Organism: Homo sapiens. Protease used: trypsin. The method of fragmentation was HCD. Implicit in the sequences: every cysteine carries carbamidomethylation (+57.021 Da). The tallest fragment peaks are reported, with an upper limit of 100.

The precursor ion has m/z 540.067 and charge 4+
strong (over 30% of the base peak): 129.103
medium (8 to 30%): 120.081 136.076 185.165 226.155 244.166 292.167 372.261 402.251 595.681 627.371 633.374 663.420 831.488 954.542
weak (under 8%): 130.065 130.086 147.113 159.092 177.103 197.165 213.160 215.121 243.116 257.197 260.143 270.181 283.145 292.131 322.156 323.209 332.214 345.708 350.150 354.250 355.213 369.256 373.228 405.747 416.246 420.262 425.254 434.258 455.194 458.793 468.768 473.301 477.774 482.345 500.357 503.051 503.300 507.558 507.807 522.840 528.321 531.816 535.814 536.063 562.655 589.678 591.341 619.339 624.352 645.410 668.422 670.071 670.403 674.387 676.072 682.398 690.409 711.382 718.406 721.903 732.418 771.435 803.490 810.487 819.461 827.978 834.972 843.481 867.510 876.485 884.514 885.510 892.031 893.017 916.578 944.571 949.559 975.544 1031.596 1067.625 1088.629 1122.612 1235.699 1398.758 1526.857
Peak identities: 147.113 = y1 +K, 244.166 = y2 +P, 372.261 = y3 +K, 500.357 = y4 +K, 663.420 = y5 +Y, 332.214 = y5^2+, 810.487 = y6 +F, 405.747 = y6^2+, 867.510 = y7 +G, 434.258 = y7^2+, 954.542 = y8 +S, 477.774 = y8^2+, 1067.625 = y9 +L, 843.481 = y13^2+, 562.655 = y13^3+, 893.017 = y14^2+ +V, 595.681 = y14^3+, 949.559 = y15^2+ +L, 633.374 = y15^3+, 676.072 = y16^3+ +K, 260.143 = b2 +MK, 373.228 = b3 +L, 674.387 = b11^2+, 129.103 = y1-18, 130.086 = y1-17, 226.155 = y2-18, 354.250 = y3-18, 482.345 = y4-18, 468.768 = y8-18^2+, 1398.758 = y11-18, 834.972 = y13-17^2+, 243.116 = b2-17, 355.213 = b3-18, 535.814 = precursor-17^4+, 292.131 = internal-SGF, 420.262 = internal-YKK, 455.194 = internal-SGFY, 619.339 = internal-LRWY, 120.081 = imm F, 136.076 = imm Y, 159.092 = imm W, 536.063 = precursor-17^4+ 13C
Plausible peptides: {"MKLVLRWYLSGFYKKPK": 0.99}
Molecular formula: C106H165N25O21S
Species: Homo sapiens
Measured neutral mass: 2156.239 Da